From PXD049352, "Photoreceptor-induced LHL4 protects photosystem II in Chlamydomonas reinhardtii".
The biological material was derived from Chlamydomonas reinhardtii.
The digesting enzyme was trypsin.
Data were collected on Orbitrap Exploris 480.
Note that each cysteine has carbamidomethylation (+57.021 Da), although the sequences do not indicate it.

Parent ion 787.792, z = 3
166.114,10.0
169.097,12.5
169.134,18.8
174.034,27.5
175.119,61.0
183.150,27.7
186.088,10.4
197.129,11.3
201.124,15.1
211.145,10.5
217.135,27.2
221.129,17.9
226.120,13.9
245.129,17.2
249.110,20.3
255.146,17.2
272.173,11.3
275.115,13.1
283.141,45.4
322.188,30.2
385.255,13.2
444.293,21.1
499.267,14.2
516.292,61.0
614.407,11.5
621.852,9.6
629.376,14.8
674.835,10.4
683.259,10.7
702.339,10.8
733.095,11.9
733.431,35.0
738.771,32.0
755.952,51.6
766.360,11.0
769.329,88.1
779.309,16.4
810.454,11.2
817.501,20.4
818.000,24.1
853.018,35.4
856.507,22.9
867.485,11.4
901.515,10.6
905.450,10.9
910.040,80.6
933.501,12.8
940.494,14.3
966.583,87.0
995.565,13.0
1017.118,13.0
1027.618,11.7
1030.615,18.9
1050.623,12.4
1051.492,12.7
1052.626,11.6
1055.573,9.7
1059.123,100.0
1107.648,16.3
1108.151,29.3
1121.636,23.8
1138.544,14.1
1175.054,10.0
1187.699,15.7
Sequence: FPGQLNAD[-18.0106]LRKLAVNLIPFPR
Chance of being right: 70%
Other possibilities: other - 30%
Explained peaks: 1059.123 (y(19)^2) | 966.583 (y(17)^2) | 910.040 (y(16)^2) | 175.119 (y(1)) | 516.292 (y(4)) | 283.141 (PGQ internal) | 853.018 (y(15)^2) | 738.771 (y(20)^3) | 1108.151 (y(20)^2 isotope) | 183.150 (IP-28 internal) | 217.135 (a(2)) | 818.000 (y(14)^2 isotope) | 856.507 (y(7)) | 817.501 (y(14)^2) | 1030.615 (y(18)^2) | 245.129 (b(2)) | 255.146 (y(2)-17) | 1107.648 (y(20)^2) | 629.376 (y(5)) | 499.267 (y(4)-17) | 272.173 (y(2)) | 810.454 (b(15)^2) | 211.145 (IP internal) | 186.088 (GQ internal)